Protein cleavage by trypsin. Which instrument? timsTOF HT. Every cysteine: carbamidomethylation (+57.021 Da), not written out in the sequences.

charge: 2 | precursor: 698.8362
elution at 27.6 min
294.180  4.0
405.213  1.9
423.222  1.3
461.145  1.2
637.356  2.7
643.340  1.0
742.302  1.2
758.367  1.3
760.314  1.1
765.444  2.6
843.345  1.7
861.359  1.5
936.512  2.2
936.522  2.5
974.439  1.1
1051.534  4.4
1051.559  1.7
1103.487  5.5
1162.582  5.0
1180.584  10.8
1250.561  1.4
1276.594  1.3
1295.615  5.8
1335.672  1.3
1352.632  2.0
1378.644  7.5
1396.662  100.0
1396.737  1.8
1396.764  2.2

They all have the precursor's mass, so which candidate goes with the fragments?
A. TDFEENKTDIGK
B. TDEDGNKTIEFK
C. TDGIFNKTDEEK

Result: B, TDEDGNKTIEFK. b and y ions that find a matching peak: 3 for A, 14 for B and 3 for C.

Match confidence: secure
Fragment assignments:
294.18 y2+ +FK
423.22 y3+ +E
637.36 y5+ +TI
765.44 y6+ +K
936.51 y8+ +GN
1051.53 y9+ +D
1180.58 y10+ +E
1295.62 y11+ +D
461.15 b4+
760.31 b7+ +GNK
861.36 b8+ +T
974.44 b9+ +I
1103.49 b10+ +E
1250.56 b11+ +F
405.21 y3-H2O+
1162.58 y10-H2O+
742.30 b7-H2O+
843.35 b8-H2O+
1396.66 parent+